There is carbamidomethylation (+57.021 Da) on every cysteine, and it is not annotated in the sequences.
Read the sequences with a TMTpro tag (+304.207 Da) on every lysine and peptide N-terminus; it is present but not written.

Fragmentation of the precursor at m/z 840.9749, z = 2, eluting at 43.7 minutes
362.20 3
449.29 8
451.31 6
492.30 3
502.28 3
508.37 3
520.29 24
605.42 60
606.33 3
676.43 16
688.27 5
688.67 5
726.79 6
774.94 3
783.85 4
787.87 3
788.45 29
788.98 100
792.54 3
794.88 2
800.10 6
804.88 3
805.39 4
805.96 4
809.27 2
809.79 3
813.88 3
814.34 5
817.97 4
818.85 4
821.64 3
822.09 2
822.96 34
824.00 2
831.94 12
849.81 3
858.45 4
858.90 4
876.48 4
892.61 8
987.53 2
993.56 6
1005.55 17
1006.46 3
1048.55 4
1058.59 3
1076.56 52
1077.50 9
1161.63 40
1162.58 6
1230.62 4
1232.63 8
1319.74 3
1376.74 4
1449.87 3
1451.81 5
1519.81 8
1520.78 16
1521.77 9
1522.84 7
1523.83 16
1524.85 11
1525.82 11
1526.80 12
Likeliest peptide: GSAPATSEAPGK
Reliability: 99%
Runners-up: none close
Formula: C60[13C]14H123N15[15N]4O24
Calculated monoisotopic mass: 1679.9339 Da
Share of listed intensity explained: 53%
Taxon: Streptomyces formicae
Measured neutral mass: 1679.935 Da
Residues whose order the peaks leave open: P4-A5
Peak identities: 451.31 = y1; 508.37 = y2; 605.42 = y3; 676.43 = y4; 805.39 = y5; 892.61 = y6; 993.56 = y7; 1161.63 = y9; 1232.63 = y10; 1319.74 = y11; 362.20 = b1; 449.29 = b2; 520.29 = b3; 688.27 = b5; 876.48 = b7; 1005.55 = b8; 1076.56 = b9; 1230.62 = b11; 788.45 = y5-NH3; 502.28 = b3-H2O; 858.45 = b7-H2O; 987.53 = b8-H2O; 1058.59 = b9-H2O; 492.30 = a3; 1048.55 = a9; 831.94 = p-H2O++; 606.33 = y3 isotope; 1006.46 = b8 isotope; 1077.50 = b9 isotope; 1162.58 = y9 isotope

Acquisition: Species: Streptomyces formicae. Recorded for this sample: material: whole-cell biomass; medium: SFM agar; time: 5 days growth. Proteins were proteolysed with trypsin. Instrument: Orbitrap Eclipse (fragmentation by CID). Fragment masses are of low resolution, good to about 0.5 m/z.